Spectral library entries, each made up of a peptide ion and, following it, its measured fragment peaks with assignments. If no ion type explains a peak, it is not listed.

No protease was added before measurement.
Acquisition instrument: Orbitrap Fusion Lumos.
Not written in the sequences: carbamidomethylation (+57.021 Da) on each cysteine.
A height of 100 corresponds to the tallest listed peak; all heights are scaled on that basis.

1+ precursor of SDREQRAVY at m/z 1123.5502
112.0860 1 immonium R-NH3
470.1960 1 b4-H2O
488.2100 2 b4
508.2850 3 y4
588.2750 1 a5
616.2650 1 b5
636.3440 9 y5
747.3790 3 y6-H2O
755.3500 1 b6-NH3
765.3890 5 y6
772.3690 3 b6
826.3810 1 b7-NH3
904.4610 15 y7-NH3
914.4790 3 a8
921.4870 45 y7
924.4620 2 b8-H2O
925.4440 3 b8-NH3
942.4740 7 b8
1019.4900 2 y8-NH3
1105.5341 100 precursor-H2O
1106.5190 90 precursor-NH3
Conf.: almost certain

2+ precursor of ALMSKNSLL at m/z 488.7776
104.0530 12 immonium M
132.1020 20 y1
157.1330 99 a2
173.1280 6 SL-CO internal
185.1280 39 b2
201.1220 5 SL internal
245.1850 4 y2
314.1700 4 b6-H2O^2
316.1670 3 b3
330.1770 4 SKN internal
347.1740 5 MSK internal
403.2000 2 b4
417.2070 5 SKNS internal
443.2600 2 KNSL internal
461.2160 11 MSKN internal
574.3530 14 y5
643.3770 3 y6-H2O
644.3660 2 y6-NH3
661.3870 50 y6
714.3560 10 b7-H2O
732.3680 36 b7
792.4260 100 y7
817.4570 10 a8
827.4440 3 b8-H2O
845.4530 10 b8
Conf.: almost certain

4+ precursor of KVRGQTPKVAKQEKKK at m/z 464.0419
129.1020 31 y1-H2O
130.0860 4 y1-NH3
147.1120 5 y1
257.1970 2 y2-H2O
275.2060 2 y2
276.6650 3 b5-NH3^2
321.7020 3 y5-H2O^2
326.6960 1 b6-H2O^2
384.2280 2 b7^2
403.3010 2 y3
448.2750 2 b8^2
459.5370 6 precursor-H2O^4
479.8030 2 y8^2
514.3360 1 y4-H2O
532.3430 3 y4
552.3240 2 b5-NH3
569.3490 2 b5
569.6820 6 b15^3
597.3730 2 b11^2
642.3980 2 a6
652.3860 2 b6-H2O
653.3750 2 b6-NH3
660.4030 2 y5
670.3970 5 b6
725.9250 2 b13^2
767.4500 2 b7
788.4960 2 y6
859.5300 2 y7
895.5420 1 b8
994.6130 5 b9
1048.6190 3 b10-NH3
1065.6420 7 b10
1165.7300 2 y10-H2O
1183.7400 11 y10
1578.9351 9 b14
1689.9930 9 b15-NH3
1708.0280 33 y15-NH3
1725.0410 37 y15
1853.1360 100 precursor
Conf.: almost certain

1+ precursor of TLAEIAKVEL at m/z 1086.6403
185.1280 6 LA internal
187.1440 19 a2
200.1390 18 AK internal
201.0870 20 AE internal
215.1380 40 b2
228.1710 4 KV internal
229.1180 6 VE internal
243.1330 10 y2-H2O
261.1430 3 y2
286.1750 49 b3
296.1600 4 LAE-H2O internal
299.2060 9 AKV internal
313.2220 6 IAK internal
314.1700 34 LAE internal
357.2110 8 KVE internal
360.2130 5 y3
385.2070 21 AEIA internal
387.2220 15 a4
412.2900 10 IAKV internal
415.2170 100 b4
428.2500 9 AKVE internal
442.2650 4 EIAK internal
488.3060 24 y4
500.3060 13 a5
510.2900 21 b5-H2O
528.3010 28 b5
559.3430 16 y5
571.3470 6 a6
581.3280 16 b6-H2O
599.3380 21 b6
727.4340 9 b7
798.5060 6 a8
808.4910 23 b8-H2O
826.5020 60 b8
955.5450 16 b9
1068.6340 7 precursor-H2O
Conf.: almost certain